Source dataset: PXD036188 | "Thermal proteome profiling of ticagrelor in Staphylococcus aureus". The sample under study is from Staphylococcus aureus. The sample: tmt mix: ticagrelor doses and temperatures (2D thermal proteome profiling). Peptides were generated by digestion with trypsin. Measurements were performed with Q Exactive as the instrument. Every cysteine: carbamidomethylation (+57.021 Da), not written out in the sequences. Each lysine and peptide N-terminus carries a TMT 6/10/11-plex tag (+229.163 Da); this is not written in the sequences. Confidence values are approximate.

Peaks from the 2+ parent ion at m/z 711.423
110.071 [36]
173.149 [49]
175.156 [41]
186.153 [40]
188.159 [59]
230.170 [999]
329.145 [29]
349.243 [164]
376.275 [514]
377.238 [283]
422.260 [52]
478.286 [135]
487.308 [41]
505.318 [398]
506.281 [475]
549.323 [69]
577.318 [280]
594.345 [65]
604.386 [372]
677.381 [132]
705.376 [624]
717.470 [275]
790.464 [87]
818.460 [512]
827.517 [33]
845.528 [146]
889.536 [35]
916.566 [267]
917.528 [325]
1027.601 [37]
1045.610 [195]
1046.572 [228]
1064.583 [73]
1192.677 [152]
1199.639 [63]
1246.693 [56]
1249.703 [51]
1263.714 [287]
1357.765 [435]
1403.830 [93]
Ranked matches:
1. FEAQLVEK [firm, 99%]
Chemical formula: C60[13C]8H110N12[15N]2O18
Explained intensity: 81%
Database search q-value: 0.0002
Measured neutral mass: 1420.831 Da
Stretches of unproven order: none
Fragment ions:
376.275: y1
505.318: y2
604.386: y3
717.470: y4
845.528: y5
916.566: y6
1045.610: y7
377.238: b1
506.281: b2
577.318: b3
705.376: b4
818.460: b5
917.528: b6
1046.572: b7
487.308: y2-H2O
827.517: y5-H2O
1027.601: y7-H2O
349.243: a1
478.286: a2
549.323: a3
677.381: a4
790.464: a5
889.536: a6
329.145: EAQ internal
230.170: intact tag